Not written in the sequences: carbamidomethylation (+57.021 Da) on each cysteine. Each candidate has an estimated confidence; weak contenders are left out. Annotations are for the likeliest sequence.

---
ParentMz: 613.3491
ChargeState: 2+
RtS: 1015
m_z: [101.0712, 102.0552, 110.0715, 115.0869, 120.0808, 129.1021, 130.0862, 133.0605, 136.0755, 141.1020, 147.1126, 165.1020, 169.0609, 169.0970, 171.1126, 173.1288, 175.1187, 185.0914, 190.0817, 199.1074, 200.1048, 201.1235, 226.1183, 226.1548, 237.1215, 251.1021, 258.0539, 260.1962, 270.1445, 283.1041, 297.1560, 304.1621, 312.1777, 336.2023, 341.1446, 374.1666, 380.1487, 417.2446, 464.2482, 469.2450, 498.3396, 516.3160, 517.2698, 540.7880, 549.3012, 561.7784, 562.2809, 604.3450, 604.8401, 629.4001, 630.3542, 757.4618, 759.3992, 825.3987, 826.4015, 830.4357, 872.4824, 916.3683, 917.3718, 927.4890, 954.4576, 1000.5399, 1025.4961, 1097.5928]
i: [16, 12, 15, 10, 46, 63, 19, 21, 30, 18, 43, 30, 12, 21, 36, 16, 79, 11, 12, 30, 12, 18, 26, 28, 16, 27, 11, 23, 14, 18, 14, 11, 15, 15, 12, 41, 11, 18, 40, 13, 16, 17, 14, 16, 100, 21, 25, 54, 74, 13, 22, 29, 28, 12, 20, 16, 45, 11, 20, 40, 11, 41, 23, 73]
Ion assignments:
101.07  Q immonium
102.06  E immonium
175.12  y_1+
226.15  b_2+
304.16  y_2+
336.20  b_3-H2O+
341.14  internal PQD
417.24  y_3+
469.25  b_4+
516.32  y_4+
540.79  y_9-NH3++
549.30  y_9++
604.35  precursor-H2O++
604.84  precursor-NH3++
629.40  y_5+
757.46  y_6+
872.48  y_7+
1000.54  y_8+
1097.59  y_9+
Hits:
  KPQDQLVIER: very high
Mods: none
Precursor error: +0.8 ppm
Share of listed intensity explained: 40%
Backbone bonds with an ion: 9 of 9
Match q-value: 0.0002
From protein: LIM domain only protein 7 (LMO7, Q8WWI1)
Protein positions: 1337-1346
Organism: Homo sapiens
Measured neutral mass: 1224.684 Da
Residues the ladder does not order: none

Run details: Sample: Homo sapiens. Sample conditions: strain: HEK293T; material: cell lysate; extract: anti-FLAG immunoprecipitate, 3×FLAG peptide eluate; time: 48 h after transfection. Peptides were produced with trypsin as the protease. Precursors were fragmented using HCD; instrument: Q Exactive HF.